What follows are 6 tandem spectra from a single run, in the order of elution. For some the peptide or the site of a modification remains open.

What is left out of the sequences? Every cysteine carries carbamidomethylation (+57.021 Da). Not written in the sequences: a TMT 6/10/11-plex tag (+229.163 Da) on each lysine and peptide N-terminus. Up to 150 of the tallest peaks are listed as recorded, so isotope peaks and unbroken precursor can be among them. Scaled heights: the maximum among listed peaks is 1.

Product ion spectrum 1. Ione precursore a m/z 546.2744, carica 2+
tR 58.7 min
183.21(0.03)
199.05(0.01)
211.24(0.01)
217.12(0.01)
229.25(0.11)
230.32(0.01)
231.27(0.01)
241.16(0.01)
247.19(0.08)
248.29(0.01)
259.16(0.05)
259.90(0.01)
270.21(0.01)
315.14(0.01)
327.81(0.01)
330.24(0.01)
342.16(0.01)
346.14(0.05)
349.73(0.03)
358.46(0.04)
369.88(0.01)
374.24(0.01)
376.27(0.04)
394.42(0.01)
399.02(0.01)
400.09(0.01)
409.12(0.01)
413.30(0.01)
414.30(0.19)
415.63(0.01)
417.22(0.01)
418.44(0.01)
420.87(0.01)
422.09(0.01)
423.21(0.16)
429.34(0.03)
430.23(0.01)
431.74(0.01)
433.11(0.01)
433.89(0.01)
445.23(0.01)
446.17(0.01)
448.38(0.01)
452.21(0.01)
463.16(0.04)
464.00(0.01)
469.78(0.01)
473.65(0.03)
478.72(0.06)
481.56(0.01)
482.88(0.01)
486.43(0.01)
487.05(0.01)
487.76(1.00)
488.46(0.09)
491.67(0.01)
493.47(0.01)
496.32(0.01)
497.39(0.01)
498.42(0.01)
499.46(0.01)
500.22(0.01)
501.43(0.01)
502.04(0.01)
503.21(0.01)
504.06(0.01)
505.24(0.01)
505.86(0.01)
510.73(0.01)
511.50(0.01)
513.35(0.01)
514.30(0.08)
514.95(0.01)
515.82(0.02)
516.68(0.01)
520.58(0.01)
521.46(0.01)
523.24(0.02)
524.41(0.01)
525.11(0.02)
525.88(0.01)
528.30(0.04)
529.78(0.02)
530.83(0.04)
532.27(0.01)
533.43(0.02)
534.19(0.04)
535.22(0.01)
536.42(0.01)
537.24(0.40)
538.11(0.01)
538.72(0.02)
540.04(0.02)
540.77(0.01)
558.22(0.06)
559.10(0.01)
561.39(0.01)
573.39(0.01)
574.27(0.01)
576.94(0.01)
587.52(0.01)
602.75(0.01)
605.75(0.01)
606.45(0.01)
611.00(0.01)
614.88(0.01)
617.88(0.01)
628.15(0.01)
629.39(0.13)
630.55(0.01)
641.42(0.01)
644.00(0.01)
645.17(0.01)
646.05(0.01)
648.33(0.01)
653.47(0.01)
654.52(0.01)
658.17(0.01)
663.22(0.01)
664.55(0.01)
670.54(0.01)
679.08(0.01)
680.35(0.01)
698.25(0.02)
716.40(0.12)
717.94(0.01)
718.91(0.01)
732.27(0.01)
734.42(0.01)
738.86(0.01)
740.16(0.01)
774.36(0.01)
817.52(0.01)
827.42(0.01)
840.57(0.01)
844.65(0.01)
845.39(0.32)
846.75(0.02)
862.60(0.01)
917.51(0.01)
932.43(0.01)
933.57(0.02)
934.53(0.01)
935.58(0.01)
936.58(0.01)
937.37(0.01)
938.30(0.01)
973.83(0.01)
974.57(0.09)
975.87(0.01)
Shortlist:
1) GAAEASQ[Deamidated]EV, probability 99%
Mods: deamidation on Q7; Chemical formula: C42[13C]4H75N10[15N]O19; Monoisotopic mass: 1090.5345 Da; Share of listed intensity explained: 37%; From protein: Histone H2A (PAPYR_2295, A0ABQ8UQ26)
Matched peaks:
y2-H2O	229.25
y2	247.19
a1	259.16
b2	358.46
y3	376.27
b3	429.34
b3 isotope	430.23
y4	463.16
y4 isotope	464.00
y5	534.19
y5 isotope	535.22
parent-H2O++	537.24
b4	558.22
b4 isotope	559.10
b5	629.39
b5 isotope	630.55
b6	716.40
b7	845.39
b8	974.57

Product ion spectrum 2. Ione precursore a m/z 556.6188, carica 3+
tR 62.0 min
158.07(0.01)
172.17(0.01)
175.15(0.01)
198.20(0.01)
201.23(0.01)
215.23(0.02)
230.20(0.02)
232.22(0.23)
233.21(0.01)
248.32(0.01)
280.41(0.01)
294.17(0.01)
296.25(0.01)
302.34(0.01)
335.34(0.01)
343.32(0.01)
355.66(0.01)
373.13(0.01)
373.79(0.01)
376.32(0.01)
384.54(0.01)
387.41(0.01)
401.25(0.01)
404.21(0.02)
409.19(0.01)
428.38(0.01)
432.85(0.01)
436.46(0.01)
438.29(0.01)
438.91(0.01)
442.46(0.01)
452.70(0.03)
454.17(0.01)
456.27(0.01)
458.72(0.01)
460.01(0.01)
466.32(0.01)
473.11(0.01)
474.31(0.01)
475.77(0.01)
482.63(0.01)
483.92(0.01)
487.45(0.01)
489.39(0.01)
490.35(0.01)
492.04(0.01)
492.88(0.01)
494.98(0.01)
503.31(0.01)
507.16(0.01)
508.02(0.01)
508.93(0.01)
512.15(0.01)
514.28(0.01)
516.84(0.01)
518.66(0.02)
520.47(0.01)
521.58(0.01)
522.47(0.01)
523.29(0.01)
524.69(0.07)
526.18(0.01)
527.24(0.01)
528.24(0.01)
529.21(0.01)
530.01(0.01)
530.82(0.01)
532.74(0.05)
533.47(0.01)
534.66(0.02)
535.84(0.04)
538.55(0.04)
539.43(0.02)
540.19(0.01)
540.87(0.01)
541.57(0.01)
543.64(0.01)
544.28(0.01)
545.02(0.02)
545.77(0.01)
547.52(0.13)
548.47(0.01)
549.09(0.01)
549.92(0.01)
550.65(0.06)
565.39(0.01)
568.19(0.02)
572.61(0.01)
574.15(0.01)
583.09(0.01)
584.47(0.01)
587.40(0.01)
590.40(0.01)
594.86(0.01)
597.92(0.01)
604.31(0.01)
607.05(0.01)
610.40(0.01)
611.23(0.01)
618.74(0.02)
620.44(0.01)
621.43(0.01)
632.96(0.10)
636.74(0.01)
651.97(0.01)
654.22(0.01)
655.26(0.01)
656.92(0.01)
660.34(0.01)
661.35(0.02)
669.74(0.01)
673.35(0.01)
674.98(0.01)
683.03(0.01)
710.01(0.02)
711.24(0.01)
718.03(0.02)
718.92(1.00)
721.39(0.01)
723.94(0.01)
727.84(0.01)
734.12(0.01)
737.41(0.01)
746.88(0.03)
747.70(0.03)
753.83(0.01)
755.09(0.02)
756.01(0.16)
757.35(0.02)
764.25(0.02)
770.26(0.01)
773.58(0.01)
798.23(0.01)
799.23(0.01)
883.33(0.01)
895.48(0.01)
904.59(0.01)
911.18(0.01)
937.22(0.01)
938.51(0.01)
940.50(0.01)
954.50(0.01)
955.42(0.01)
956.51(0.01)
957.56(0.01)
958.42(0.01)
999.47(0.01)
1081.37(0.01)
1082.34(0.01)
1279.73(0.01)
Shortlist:
1) KWMCAEGDGR, probability 99%
Mods: only the fixed ones; Chemical formula: C65[13C]8H116N18[15N]2O20S2; Monoisotopic mass: 1666.8325 Da; Share of listed intensity explained: 47%; From protein: Fascin-like domain-containing protein (PAPYR_8497, A0ABQ8UF56); Peptide ends: one end was not made by the enzyme
Matched peaks:
y2	232.22
b3++	452.70
parent-H2O+++	550.65
b6++	632.96
b7++	661.35
b8++	718.92
b9++	747.70

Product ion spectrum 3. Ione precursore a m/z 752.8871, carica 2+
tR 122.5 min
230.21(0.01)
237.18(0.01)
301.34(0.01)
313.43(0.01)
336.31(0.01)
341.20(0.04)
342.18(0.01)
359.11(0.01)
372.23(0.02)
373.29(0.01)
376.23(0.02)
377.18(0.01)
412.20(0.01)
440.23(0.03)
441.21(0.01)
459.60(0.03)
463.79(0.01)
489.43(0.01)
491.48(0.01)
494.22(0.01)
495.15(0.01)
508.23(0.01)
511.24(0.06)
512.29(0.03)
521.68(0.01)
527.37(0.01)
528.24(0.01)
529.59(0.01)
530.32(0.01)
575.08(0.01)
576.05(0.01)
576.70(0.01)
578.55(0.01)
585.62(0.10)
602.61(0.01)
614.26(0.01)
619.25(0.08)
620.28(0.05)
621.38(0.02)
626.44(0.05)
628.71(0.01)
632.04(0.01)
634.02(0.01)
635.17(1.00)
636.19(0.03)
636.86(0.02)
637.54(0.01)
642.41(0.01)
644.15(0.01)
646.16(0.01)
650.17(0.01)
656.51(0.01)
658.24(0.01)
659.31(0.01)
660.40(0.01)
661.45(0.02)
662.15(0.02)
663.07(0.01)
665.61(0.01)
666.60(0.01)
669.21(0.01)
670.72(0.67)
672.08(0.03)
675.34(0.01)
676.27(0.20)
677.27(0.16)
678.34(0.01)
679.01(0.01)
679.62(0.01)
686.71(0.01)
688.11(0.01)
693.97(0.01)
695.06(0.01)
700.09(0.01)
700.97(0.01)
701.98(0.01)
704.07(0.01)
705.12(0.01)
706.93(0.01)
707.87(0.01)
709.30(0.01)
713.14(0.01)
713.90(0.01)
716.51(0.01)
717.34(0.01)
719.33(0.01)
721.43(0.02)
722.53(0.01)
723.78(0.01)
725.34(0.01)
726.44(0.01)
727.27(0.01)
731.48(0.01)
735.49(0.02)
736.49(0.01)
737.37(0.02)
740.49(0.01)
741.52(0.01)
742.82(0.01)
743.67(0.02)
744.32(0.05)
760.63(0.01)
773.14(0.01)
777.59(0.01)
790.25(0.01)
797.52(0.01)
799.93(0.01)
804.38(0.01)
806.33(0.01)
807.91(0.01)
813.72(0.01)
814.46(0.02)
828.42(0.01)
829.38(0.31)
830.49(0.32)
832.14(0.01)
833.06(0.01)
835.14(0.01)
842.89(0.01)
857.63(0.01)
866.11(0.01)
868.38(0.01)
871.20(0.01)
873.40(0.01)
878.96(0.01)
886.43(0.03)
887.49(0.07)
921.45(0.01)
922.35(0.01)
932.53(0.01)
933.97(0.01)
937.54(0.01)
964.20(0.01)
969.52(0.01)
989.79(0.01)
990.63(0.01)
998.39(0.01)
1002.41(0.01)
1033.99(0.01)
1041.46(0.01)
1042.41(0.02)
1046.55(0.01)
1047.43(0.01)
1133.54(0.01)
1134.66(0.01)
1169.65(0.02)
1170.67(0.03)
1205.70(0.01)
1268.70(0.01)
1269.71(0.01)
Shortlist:
1) AASCPLPDQVAF, probability 70%
Matched peaks:
b2	372.23
b2 isotope	373.29
b4	619.25
y6	676.27
b6	829.38
y8	886.43

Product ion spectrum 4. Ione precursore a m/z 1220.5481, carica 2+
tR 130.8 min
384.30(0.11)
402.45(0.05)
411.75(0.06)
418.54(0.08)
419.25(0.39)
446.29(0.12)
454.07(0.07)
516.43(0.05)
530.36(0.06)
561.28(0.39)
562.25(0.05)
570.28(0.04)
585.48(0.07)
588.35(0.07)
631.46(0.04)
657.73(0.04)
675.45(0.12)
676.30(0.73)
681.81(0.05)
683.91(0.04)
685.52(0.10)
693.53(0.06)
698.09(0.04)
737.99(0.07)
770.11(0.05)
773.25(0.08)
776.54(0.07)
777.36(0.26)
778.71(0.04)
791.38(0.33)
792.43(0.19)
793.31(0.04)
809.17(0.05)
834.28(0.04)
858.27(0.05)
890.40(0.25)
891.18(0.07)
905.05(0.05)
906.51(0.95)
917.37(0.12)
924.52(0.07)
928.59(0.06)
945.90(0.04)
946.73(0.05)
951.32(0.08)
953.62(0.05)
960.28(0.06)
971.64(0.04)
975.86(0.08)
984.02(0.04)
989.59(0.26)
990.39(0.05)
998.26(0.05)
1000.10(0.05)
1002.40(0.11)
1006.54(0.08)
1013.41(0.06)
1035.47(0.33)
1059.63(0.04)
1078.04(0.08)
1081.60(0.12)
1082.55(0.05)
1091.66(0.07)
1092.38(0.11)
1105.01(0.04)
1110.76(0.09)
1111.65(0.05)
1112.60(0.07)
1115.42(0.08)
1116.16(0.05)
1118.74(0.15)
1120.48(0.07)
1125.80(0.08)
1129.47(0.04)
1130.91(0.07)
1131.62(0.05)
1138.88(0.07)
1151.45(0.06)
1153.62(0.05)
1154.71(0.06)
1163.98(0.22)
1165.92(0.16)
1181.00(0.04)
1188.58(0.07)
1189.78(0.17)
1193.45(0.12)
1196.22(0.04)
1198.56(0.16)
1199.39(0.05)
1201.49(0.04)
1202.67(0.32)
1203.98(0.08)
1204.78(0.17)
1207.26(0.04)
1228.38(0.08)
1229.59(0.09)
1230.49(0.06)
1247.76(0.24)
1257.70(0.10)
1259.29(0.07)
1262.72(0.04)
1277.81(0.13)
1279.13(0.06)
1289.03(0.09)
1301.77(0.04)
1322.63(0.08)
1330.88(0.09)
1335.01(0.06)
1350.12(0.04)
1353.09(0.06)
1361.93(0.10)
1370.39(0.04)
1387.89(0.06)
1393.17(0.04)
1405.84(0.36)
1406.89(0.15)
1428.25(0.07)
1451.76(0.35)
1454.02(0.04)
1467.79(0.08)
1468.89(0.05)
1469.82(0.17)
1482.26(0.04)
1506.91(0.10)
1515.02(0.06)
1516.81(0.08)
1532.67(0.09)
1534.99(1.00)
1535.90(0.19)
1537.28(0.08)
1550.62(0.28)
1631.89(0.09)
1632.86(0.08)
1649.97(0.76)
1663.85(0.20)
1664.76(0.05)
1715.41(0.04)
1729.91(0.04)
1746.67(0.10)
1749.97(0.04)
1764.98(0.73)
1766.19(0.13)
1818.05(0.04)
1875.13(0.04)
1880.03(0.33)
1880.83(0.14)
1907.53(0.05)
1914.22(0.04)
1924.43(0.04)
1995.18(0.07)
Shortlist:
1) SEDDDDEGTQ[Deamidated]EVLTAADMLR, probability 99%
Mods: deamidation on Q10; Chemical formula: C95[13C]4H159N24[15N]O44S; Monoisotopic mass: 2439.0798 Da; Share of listed intensity explained: 55%; From protein: Ubiquitinconjugating enzyme subfamily protein (PAPYR_6789, A0ABQ8UK41)
Matched peaks:
y3	419.25
b2	446.29
y4-H2O	516.43
b3	561.28
b3 isotope	562.25
y5-NH3	588.35
b4 or y6	676.30
b5-H2O	773.25
y7	777.36
b5	791.38
b5 isotope	792.43
y8	890.40
b6	906.51
y9-H2O	971.64
y9	989.59
y9 isotope	990.39
b7	1035.47
b8	1092.38
y10	1118.74
b9	1193.45
y11	1247.76
b10	1322.63
y13-H2O	1387.89
y13	1405.84
y13 isotope	1406.89
b11	1451.76
y14-H2O	1516.81
b12-H2O	1532.67
y14	1534.99
y14 isotope	1535.90
b12	1550.62
y15-H2O	1631.89
y15	1649.97
b13	1663.85
b13 isotope	1664.76
y16	1764.98
y17	1880.03

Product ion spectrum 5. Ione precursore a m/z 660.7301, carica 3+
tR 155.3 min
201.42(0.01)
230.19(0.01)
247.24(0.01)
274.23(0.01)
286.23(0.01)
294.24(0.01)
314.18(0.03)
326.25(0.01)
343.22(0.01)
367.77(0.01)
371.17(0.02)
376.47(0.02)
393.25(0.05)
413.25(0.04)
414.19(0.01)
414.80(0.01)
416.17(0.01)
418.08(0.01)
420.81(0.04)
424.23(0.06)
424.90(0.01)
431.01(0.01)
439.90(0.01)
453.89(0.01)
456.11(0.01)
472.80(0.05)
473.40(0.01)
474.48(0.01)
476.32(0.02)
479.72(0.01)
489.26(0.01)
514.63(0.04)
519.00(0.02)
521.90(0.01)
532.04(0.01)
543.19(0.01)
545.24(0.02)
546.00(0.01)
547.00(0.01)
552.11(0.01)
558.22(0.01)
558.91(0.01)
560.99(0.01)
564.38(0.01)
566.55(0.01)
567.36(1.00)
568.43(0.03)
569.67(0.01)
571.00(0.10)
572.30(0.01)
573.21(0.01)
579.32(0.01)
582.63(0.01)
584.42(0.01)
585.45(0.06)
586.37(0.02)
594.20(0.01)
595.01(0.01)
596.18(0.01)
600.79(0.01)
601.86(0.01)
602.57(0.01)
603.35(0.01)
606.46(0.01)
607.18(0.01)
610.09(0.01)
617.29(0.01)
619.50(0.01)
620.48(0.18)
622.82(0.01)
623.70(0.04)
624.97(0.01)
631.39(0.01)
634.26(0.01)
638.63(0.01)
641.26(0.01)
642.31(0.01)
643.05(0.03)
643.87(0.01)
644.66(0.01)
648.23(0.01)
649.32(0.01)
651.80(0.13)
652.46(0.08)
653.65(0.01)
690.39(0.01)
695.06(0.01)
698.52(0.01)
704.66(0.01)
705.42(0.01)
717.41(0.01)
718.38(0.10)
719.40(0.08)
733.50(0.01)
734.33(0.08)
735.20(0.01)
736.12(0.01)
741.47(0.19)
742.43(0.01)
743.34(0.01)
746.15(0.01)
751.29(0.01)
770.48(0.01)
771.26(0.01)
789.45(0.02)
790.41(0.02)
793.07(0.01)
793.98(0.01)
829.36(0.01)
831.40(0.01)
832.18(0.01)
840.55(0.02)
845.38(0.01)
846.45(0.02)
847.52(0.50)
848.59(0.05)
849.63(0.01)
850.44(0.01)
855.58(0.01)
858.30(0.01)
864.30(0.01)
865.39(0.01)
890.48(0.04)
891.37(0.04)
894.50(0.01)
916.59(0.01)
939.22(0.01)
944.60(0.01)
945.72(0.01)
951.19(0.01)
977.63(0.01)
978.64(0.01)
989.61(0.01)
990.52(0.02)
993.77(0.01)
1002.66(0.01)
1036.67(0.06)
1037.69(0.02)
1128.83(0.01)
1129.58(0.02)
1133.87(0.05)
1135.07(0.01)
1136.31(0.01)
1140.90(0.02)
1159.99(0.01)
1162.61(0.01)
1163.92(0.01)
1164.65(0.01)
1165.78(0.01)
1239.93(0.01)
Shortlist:
1) DLIYLPPVVPVELQR, probability 99%
Mods: only the fixed ones; Chemical formula: C91[13C]4H155N20[15N]O24; Monoisotopic mass: 1979.1658 Da; Share of listed intensity explained: 59%; From protein: Uncharacterized protein (PAPYR_7483, A0ABQ8UD57); Peptide ends: one end was not made by the enzyme
Matched peaks:
y6++	371.17
y7++	420.81
y9++	519.00
y10++	567.36
b8++	571.00
b9++	620.48
b11++	718.38
b4	734.33
b4 isotope	735.20
y6	741.47
y6 isotope	742.43
b5	847.52
b5 isotope	848.59
y9	1036.67
y9 isotope	1037.69
y10	1133.87
y10 isotope	1135.07

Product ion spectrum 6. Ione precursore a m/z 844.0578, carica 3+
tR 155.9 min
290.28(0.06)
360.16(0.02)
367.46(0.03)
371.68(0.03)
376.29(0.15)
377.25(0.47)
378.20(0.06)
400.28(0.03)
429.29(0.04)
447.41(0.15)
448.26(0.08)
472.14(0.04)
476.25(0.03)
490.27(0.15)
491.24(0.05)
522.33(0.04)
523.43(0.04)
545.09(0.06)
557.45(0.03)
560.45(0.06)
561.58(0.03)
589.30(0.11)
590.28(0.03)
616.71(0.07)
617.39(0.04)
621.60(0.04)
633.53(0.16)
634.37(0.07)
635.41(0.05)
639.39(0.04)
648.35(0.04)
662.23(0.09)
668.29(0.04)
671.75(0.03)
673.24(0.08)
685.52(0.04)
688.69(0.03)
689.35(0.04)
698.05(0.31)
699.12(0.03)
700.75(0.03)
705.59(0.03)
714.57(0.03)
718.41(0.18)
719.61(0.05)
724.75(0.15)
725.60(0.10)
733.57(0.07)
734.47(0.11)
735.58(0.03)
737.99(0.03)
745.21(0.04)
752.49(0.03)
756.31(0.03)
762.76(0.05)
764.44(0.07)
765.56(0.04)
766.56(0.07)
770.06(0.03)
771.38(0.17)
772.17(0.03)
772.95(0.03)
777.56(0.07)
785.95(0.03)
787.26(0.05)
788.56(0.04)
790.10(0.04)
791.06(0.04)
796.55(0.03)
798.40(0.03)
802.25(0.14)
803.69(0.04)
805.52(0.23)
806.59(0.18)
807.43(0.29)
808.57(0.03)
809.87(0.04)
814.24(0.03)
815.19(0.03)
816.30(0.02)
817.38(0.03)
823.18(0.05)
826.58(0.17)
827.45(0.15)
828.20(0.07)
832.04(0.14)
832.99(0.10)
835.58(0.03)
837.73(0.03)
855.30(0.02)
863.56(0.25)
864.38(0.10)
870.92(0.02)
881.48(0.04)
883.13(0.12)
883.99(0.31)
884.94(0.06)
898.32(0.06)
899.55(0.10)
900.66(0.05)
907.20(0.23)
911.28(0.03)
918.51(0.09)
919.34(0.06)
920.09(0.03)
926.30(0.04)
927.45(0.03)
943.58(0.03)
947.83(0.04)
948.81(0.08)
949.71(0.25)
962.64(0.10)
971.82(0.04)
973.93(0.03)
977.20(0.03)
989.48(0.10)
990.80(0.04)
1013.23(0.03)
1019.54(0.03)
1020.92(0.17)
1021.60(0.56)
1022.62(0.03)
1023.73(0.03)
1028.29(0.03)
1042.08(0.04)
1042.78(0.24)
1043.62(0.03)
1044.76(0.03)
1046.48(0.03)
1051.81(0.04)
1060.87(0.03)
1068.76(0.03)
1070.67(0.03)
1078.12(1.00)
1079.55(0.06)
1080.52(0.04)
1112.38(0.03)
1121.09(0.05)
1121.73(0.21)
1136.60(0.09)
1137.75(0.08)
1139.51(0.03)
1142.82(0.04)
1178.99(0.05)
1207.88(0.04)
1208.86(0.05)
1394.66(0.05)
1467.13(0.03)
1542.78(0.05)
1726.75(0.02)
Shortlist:
1) DQ[Deamidated]AQCGSCWAFALSEVLSDR, probability 75%
2) DQAQ[Deamidated]CGSCWAFALSEVLSDR, probability 20%
The fragments leave the site open.
From protein: Gut-specific cysteine proteinase (PAPYR_6315, A0ABQ8UFJ1)
Matched peaks, taking the likeliest candidate:
y2	290.28
y3	377.25
y3 isotope	378.20
y4	490.27
y4 isotope	491.24
y5	589.30
y5 isotope	590.28
b4	673.24
y6	718.41
y6 isotope	719.61
b11++	771.38
y7	805.52
b13++	863.56
b14++	907.20
y8	918.51
y8 isotope	919.34
b15-H2O++	962.64
y9	989.48
b16++	1020.92
y10	1136.60
b10	1394.66

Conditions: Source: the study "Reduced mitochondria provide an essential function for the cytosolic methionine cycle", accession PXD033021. Taxonomy: Paratrimastix pyriformis. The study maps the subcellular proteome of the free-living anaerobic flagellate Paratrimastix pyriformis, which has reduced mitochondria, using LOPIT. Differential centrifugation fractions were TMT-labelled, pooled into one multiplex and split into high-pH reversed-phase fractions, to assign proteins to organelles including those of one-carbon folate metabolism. Conditions of this sample: material: cells; tmt channels: differential centrifugation subcellular fractions (LOPIT). Protein digestion was performed with trypsin. Data were collected with CID fragmentation on Orbitrap Fusion. Fragments were measured at unit resolution, so match them within 0.5 m/z.